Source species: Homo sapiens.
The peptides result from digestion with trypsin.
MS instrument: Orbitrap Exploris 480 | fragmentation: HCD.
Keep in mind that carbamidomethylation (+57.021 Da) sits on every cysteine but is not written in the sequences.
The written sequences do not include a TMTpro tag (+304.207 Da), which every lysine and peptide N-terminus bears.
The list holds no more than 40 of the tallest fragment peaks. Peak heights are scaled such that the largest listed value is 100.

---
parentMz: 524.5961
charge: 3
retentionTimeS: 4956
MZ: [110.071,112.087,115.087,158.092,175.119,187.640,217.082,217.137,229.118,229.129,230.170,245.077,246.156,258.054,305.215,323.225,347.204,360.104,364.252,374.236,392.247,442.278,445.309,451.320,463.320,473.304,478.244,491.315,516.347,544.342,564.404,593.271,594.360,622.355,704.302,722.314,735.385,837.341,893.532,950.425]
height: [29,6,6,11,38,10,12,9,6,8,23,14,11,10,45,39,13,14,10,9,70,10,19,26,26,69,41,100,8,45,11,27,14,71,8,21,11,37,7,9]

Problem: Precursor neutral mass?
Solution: The m/z less the proton mass (1.00728), all multiplied by 3, is 1570.766 Da.

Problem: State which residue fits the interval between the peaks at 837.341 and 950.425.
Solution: Measured gap 113.084 versus residue mass 113.084: a match to leucine or isoleucine (L/I).

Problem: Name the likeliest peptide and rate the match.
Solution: SVMIDEDMTAR [99%]

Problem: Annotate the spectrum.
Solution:
m/z 491.315: b2
m/z 622.355: b3
m/z 392.247: b1
m/z 473.304: b2-H2O
m/z 305.215: tag ion
m/z 478.244: y4
m/z 175.119: y1
m/z 837.341: y7
m/z 593.271: y5
m/z 463.320: a2
m/z 722.314: y6
m/z 360.104: internal-DED
m/z 594.360: a3
m/z 245.077: internal-DE
m/z 347.204: y3
m/z 217.082: internal-DE-CO
m/z 246.156: y2
m/z 158.092: y1-NH3
m/z 364.252: a1
m/z 950.425: y8
m/z 704.302: y6-H2O
m/z 229.129: y2-NH3
m/z 112.087: immonium R-NH3
m/z 229.118: internal-ID

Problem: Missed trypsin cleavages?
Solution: There are none.

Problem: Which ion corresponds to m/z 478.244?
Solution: At m/z 478.244 the ion is y4, which denotes the last 4 residues (MTAR), charge 1+.

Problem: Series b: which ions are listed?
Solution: b1, b2 and b3.

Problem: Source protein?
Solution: Scaffold protein ILK (ILK, Q13418), residues 324 to 334.